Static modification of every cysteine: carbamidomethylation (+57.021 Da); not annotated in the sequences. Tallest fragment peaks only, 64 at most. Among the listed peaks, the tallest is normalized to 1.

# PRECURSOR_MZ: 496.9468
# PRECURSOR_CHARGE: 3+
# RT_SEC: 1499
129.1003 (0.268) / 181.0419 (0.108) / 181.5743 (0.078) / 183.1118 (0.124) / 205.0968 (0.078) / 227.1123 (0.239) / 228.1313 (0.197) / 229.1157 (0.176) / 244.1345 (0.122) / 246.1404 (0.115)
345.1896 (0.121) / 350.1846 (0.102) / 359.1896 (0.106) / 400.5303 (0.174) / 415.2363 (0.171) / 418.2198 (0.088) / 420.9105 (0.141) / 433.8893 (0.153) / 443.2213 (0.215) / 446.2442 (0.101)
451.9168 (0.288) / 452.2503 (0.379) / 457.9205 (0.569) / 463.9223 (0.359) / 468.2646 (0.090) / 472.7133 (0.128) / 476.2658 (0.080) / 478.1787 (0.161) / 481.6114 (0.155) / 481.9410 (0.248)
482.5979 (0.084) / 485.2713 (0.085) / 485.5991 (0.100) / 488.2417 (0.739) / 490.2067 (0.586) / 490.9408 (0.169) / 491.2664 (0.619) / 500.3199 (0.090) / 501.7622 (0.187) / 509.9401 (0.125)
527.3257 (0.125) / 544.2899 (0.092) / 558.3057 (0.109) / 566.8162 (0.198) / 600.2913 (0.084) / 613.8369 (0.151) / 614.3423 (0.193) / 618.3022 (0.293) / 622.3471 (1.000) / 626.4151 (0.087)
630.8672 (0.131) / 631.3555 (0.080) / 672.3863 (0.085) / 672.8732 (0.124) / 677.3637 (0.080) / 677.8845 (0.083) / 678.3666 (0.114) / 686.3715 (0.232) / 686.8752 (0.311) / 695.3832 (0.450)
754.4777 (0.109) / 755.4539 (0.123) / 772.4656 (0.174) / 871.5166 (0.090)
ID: SRMDKVERLKQV (99%)
Molecular formula: C62H113N21O19S
Error: -3.8 ppm
Share of listed intensity explained: 42%
Bonds covered: 7 of 11
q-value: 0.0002
Taxon: Homo sapiens
Neutral mass: 1487.819 Da
Residues the ladder does not order: S1-D4, E7-R8
Matched peaks: 622.3471: b10²⁺, 491.2664: precursor-NH3³⁺, 490.2067: b4, 686.8752: b11²⁺ isotope, 618.3022: b5, 227.1123: b2-NH3, 686.3715: b11²⁺, 614.3423: y10-H2O²⁺, 501.7622: b8²⁺, 229.1157: y2-NH3, 772.4656: y6, 490.9408: precursor-H2O³⁺, 613.8369: b10-NH3²⁺, 527.3257: internal ERLK, 755.4539: y6-NH3, 246.1404: y2, 558.3057: b9²⁺, 359.1896: b6²⁺, 350.1846: b6-H2O²⁺, 500.3199: y8²⁺, 600.2913: b5-H2O, 677.3637: b11-H2O²⁺

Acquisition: Sample: Homo sapiens. Endogenous (native) tear fluid peptides were profiled to characterise circulating O-glycopeptides and how O-glycan proximity affects proteolytic cleavage. Tear fluid from two individual donors and one pooled sample was analysed label-free without enzymatic digestion. The sample: material: tear fluid; extract: endogenous peptides (10 kDa filtrate). Digestion enzyme: none used. Tandem mass spectra were obtained on Orbitrap Eclipse by means of HCD fragmentation.